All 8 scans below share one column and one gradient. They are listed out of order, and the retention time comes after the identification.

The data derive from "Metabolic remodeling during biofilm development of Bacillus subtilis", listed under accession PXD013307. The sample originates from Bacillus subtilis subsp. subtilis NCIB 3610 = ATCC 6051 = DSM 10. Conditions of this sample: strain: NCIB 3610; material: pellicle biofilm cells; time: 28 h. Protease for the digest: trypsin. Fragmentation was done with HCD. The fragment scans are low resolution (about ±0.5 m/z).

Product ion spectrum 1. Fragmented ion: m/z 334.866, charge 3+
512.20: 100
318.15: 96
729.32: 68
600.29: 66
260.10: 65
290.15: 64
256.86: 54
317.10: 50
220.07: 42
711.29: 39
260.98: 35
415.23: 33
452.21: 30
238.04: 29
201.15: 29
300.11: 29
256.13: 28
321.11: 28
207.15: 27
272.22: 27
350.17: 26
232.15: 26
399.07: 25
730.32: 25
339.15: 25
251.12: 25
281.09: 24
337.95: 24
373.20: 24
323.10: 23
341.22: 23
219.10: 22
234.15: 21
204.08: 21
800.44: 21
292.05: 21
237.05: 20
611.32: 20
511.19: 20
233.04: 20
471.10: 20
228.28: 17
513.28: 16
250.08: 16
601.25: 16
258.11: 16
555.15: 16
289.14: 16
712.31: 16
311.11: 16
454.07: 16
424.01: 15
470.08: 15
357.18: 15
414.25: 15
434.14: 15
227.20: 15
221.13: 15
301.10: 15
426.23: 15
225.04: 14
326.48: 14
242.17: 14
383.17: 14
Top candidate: IAAEGSTLIK - 95%
Assignments: y2 at 260.10; y3 at 373.20; y5^2 at 281.09; b3 at 256.13; y2-H2O at 242.17
RT: 23.2 min

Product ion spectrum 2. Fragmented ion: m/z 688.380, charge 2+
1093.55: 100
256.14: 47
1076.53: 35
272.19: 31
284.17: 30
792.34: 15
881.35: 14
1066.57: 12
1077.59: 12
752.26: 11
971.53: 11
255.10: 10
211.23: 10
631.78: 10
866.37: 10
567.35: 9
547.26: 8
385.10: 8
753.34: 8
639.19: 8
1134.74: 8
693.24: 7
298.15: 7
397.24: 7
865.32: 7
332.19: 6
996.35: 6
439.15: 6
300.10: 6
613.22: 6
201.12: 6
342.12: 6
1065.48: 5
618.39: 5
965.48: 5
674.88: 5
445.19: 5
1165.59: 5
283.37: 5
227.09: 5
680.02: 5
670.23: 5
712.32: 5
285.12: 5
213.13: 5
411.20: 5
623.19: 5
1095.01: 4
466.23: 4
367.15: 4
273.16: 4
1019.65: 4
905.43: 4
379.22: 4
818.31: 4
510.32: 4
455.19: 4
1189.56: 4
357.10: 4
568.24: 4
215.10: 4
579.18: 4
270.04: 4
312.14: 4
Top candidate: WIGNIVNLYGAR - 99%
Assignments: y4 at 466.23; y5 at 579.18; y6 at 693.24; y7 at 792.34; y8 at 905.43; y9 at 1019.65; y9^2 at 510.32; y10 at 1076.53; y11 at 1189.56; b2 at 300.10; b3 at 357.10; b5-NH3 at 567.35; a2 at 272.19; b5-NH3+i at 568.24; y10+i at 1077.59
RT: 50.6 min

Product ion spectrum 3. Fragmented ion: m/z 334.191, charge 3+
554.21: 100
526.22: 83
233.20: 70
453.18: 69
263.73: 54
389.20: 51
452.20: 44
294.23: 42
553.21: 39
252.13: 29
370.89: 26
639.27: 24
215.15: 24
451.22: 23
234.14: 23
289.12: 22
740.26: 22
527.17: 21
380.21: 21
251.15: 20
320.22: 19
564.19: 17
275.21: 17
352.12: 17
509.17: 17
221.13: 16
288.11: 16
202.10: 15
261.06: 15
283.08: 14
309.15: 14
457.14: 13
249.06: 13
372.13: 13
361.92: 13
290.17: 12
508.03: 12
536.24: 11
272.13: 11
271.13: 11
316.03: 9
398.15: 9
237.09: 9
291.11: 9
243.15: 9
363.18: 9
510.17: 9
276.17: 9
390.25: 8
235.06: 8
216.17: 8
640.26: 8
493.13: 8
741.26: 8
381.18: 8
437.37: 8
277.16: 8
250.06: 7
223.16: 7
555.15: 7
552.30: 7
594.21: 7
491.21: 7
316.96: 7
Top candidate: FITLHNGAK - 99%
Assignments: y3 at 275.21; y4 at 389.20; y5 at 526.22; y5^2 at 263.73; y6 at 639.27; y6^2 at 320.22; y7 at 740.26; y7^2 at 370.89; b2 at 261.06; b2-H2O at 243.15; b5-H2O at 594.21; a2 at 233.20; y4+i at 390.25; y5+i at 527.17; y6+i at 640.26; y7+i at 741.26
RT: 24.1 min

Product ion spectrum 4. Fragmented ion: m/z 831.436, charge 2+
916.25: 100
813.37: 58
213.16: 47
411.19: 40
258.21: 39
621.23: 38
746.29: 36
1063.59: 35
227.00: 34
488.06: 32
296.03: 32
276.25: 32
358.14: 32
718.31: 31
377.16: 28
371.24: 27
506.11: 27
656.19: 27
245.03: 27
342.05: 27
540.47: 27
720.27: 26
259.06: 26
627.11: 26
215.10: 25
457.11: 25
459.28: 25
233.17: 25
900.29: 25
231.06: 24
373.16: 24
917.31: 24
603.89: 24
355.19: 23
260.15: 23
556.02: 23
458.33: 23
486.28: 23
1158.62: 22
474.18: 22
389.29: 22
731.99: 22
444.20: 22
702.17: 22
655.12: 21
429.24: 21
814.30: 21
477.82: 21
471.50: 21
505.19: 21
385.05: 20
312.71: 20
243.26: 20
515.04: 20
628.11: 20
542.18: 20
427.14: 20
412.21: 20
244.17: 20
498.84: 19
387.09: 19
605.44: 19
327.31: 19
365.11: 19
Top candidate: KFLDELPVVDETEK - 99%
Assignments: y3 at 377.16; y4 at 506.11; y5 at 621.23; y6 at 720.27; y8 at 916.25; y10 at 1158.62; b3 at 389.29; b6 at 746.29; b2-H2O at 258.21; b3-H2O at 371.24; b4-H2O at 486.28; a6 at 718.31; y2 or b2 at 276.25; y8+i at 917.31
RT: 43.3 min

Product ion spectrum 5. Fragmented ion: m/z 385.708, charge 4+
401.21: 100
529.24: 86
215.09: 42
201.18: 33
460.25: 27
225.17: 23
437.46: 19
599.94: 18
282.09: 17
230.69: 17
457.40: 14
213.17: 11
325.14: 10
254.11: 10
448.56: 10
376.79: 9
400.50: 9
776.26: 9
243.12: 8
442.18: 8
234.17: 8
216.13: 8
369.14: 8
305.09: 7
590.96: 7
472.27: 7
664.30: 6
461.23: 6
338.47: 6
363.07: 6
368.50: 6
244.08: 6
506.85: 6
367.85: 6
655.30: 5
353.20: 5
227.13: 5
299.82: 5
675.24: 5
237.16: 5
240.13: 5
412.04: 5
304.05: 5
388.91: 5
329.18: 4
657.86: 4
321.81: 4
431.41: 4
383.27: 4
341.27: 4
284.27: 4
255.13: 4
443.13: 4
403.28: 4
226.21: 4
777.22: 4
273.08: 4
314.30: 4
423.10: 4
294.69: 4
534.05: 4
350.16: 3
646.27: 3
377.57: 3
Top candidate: VLEGEVHTSKPSTR - 99%
Assignments: y4 at 460.25; y4^2 at 230.69; y7 at 776.26; y8^2 at 457.40; y11^2 at 599.94; y11^3 at 400.50; b2 at 213.17; y4-H2O at 442.18; y4+i at 461.23; y7+i at 777.22
RT: 19.1 min

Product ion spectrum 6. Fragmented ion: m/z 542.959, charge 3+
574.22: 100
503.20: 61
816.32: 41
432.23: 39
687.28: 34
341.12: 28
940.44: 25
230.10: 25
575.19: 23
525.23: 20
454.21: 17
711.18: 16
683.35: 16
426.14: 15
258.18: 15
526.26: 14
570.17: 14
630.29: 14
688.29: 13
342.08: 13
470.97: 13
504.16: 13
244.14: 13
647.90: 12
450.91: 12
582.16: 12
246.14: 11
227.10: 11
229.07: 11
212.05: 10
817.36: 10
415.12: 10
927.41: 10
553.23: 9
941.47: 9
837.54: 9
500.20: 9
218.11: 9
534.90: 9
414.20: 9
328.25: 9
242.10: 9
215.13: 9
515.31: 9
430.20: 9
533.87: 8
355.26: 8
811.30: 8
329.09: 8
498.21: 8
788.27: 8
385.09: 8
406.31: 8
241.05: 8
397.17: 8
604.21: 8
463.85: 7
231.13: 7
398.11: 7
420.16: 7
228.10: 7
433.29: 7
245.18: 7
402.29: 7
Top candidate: TKPENIQEIAAWAR - 99%
Assignments: y2 at 246.14; y3 at 432.23; y4 at 503.20; y5 at 574.22; y6 at 687.28; y7 at 816.32; b2 at 230.10; b5 at 570.17; b6 at 683.35; b7 at 811.30; b7^2 at 406.31; b8 at 940.44; b8^2 at 470.97; y3-H2O at 414.20; y3-NH3 at 415.12; y8-NH3 at 927.41; y8-H2O^2 at 463.85; b2-H2O at 212.05; b5-NH3 at 553.23; b7-H2O^2 at 397.17; y2-NH3 or b4^2 at 229.07; y3+i at 433.29; y4+i at 504.16; y5+i at 575.19; y6+i at 688.29; y7+i at 817.36; b8+i at 941.47
RT: 38.9 min

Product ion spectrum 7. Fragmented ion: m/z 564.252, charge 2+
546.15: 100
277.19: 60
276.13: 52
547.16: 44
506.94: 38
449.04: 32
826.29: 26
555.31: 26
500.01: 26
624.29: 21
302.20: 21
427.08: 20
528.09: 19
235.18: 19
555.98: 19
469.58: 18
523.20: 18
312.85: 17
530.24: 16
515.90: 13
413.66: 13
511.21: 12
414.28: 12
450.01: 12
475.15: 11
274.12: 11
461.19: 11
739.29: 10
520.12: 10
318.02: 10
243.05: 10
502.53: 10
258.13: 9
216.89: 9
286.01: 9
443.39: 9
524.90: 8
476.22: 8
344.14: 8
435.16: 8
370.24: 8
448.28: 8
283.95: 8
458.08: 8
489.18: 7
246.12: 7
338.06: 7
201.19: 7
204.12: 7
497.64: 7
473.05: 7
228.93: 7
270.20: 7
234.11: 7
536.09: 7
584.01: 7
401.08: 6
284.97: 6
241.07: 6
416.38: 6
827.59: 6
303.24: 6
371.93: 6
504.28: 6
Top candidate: DGESDTGYKR - 99%
Assignments: y4 at 523.20; y5 at 624.29; y5^2 at 312.85; y6 at 739.29; y6^2 at 370.24; y7 at 826.29; y7^2 at 413.66; y9^2 at 506.94; b3 at 302.20; b5 at 504.28; y3-H2O at 448.28; b3-H2O at 283.95; a3 at 274.12; precursor-H2O^2 at 555.31
RT: 14.7 min

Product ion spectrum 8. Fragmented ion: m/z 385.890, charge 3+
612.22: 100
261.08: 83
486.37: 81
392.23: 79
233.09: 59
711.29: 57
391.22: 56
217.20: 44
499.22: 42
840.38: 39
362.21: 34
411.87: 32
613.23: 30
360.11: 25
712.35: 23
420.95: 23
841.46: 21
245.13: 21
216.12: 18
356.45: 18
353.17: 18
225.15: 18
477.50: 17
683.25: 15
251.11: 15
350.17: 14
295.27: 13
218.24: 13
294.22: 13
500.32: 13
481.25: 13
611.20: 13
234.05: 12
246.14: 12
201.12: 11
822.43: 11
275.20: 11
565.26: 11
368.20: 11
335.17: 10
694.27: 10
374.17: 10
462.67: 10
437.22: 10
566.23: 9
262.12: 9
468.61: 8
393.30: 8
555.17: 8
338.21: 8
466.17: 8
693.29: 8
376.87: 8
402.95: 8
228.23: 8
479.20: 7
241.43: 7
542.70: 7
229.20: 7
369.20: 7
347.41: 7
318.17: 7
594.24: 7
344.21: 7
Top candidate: ALMEVLHSKK - 99%
Assignments: y2 at 275.20; y3 at 362.21; y4 at 499.22; y5 at 612.22; y6 at 711.29; y7 at 840.38; y7^2 at 420.95; y8^2 at 486.37; y9^2 at 542.70; y3-H2O at 344.21; y4-H2O at 481.25; y5-H2O at 594.24; y6^2 or y9-H2O^3 at 356.45; y4+i at 500.32; y5+i at 613.23; y6+i at 712.35; y7+i at 841.46
RT: 25.4 min